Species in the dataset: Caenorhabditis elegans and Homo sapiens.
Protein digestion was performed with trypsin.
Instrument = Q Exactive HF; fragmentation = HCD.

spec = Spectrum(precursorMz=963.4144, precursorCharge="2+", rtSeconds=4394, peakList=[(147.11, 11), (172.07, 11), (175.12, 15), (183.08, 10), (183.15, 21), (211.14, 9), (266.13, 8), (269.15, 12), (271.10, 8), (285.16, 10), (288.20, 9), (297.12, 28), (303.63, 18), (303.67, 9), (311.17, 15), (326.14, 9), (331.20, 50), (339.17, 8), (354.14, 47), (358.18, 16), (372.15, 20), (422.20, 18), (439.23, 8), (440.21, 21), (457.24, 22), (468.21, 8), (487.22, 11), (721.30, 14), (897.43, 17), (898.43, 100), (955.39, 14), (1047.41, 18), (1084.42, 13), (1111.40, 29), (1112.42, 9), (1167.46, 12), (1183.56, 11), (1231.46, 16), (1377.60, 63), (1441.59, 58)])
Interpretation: EANGLPIM[+15.9949]ESN[+0.9840]C[+57.0215]FDPSK
Assignment confidence: very likely
Other possibilities: none
Mods: oxidation on M8, deamidation on N11 and carbamidomethylation on C12
Monoisotopic mass: 1924.8183 Da
Explained intensity: 50%
Cleavages seen: 7 of 16
Source protein: NADH dehydrogenase [ubiquinone] 1 beta subcomplex subunit 11, mitochondrial (NDUFB11, Q9NX14)
Protein's organism: Homo sapiens
Observed mass: 1924.814 Da
Peak annotations:
1377.60  y12-CH4SO
1441.59  y12
331.20  y3
354.14  b4-H2O
297.12  b3-H2O
372.15  b4
358.18  internal PIM[+15.9949]
1231.46  y10
955.39  y8
721.30  y12++
1084.42  y9
1167.46  y10-CH4SO
147.11  y1
487.22  internal PIM[+15.9949]E
285.16  internal NGL
183.08  b2-H2O
468.21  b5-NH3